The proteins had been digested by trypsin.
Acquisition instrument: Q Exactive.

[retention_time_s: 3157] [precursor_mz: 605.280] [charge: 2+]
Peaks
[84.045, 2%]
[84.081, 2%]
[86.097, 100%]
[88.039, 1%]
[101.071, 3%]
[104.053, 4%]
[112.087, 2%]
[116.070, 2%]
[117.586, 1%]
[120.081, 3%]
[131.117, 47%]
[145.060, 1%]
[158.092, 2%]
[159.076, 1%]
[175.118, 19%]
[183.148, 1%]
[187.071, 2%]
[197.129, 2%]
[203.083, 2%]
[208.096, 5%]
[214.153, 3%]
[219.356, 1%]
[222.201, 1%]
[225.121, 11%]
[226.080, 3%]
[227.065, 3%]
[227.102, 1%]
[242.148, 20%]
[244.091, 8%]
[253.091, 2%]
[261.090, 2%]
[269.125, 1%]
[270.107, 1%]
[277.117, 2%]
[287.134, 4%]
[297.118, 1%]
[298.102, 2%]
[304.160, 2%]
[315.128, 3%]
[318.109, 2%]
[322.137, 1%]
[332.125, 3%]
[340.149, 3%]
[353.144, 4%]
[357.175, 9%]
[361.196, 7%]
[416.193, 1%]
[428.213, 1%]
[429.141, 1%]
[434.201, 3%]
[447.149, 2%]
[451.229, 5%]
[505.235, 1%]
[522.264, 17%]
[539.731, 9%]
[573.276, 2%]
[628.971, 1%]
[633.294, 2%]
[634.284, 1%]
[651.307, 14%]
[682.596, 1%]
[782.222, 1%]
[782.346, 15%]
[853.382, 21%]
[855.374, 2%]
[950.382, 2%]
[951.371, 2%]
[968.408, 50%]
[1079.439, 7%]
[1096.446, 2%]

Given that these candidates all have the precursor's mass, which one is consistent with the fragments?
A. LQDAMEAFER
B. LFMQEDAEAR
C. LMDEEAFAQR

The answer is A, LQDAMEAFER.

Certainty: confident
Marked peaks:
m/z 175.12: y1
m/z 304.16: y2
m/z 451.23: y3
m/z 522.26: y4
m/z 651.31: y5
m/z 782.35: y6
m/z 853.38: y7
m/z 968.41: y8
m/z 242.15: b2
m/z 357.18: b3
m/z 428.21: b4
m/z 158.09: y1-NH3
m/z 287.13: y2-NH3
m/z 434.20: y3-NH3
m/z 505.24: y4-NH3
m/z 633.29: y5-H2O
m/z 634.28: y5-NH3
m/z 1079.44: y9-NH3
m/z 539.73: y9-H2O^2+
m/z 225.12: b2-NH3
m/z 340.15: b3-NH3
m/z 214.15: a2
m/z 159.08: internal DA-CO
m/z 187.07: internal DA
m/z 203.08: internal AM
m/z 244.09: internal QD
m/z 261.09: internal ME
m/z 277.12: internal FE
m/z 315.13: internal QDA
m/z 318.11: internal DAM
m/z 332.13: internal AME
m/z 447.15: internal DAME
m/z 84.05: imm. E-H2O
m/z 86.10: imm. L/I
m/z 88.04: imm. D
m/z 101.07: imm. Q
m/z 104.05: imm. M
m/z 112.09: imm. R-NH3
m/z 120.08: imm. F